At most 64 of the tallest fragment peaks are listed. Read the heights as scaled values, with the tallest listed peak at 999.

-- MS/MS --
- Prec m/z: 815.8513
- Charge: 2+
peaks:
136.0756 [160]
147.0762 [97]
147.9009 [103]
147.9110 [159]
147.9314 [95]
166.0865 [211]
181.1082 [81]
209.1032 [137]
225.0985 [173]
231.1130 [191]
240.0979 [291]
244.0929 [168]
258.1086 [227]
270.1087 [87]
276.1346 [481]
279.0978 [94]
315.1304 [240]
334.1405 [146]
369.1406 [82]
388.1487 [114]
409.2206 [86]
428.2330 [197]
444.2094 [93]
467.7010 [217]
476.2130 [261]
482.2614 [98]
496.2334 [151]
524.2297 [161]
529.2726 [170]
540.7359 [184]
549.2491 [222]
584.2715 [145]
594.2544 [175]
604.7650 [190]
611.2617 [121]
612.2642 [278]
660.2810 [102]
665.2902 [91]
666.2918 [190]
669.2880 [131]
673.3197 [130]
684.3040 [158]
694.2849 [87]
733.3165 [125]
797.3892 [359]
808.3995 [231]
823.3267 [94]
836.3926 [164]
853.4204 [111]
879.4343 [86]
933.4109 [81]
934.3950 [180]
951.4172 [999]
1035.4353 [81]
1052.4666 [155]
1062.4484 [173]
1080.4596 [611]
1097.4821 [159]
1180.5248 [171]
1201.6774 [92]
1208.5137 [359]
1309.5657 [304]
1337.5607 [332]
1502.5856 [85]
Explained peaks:
166.09	y(1) +F
1502.59	y(12)
529.27	b(4)
673.32	b(6) +GS
836.39	b(7) +Y
951.42	b(8) +D
476.21	b(8)++
1080.46	b(9) +E
540.74	b(9)++
1208.51	b(10) +Q
604.77	b(10)++
1337.56	b(11) +E
669.29	b(11)++
733.32	b(12)++ +Q
276.13	y(2)-H2O
933.41	b(8)-H2O
934.40	b(8)-NH3
467.70	b(8)-NH3++
1062.45	b(9)-H2O
660.28	b(11)-H2O++
808.40	a(7)
1052.47	a(9)
1180.52	a(10)
1309.57	a(11)
240.10	internal EQ-H2O
258.11	internal EQ
279.10	internal YD
136.08	imm Y
Assignment: KERDGSYDEQEQF, probability 99%
Mass error: -1.6 ppm; Protein: Sun domain-containing protein 1 (sun-1, Q20924); Position in protein: 390-402; Observed mass: 1629.688 Da; Order not fixed by the main ion series: E2-D4, G5-S6

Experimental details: The sample is from Caenorhabditis elegans. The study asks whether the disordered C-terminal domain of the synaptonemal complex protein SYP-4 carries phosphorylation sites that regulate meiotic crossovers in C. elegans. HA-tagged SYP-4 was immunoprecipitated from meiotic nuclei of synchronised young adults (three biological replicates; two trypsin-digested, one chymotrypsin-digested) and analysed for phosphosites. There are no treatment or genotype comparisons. Recorded for this sample: strain: syp-4::ha(ie29); gfp::cosa-1(meIs8); genotype: HA-tagged SYP-4, GFP-tagged COSA-1; material: meiotic nuclei from germline; time: young adult (48 hours after L1); medium: peptone-enriched nematode growth medium with E. coli OP50; treatment: bait: anti-HA antibody (SYP-4::HA); extract: anti-HA immunoprecipitation, in-gel digestion. Protein digestion was performed with chymotrypsin.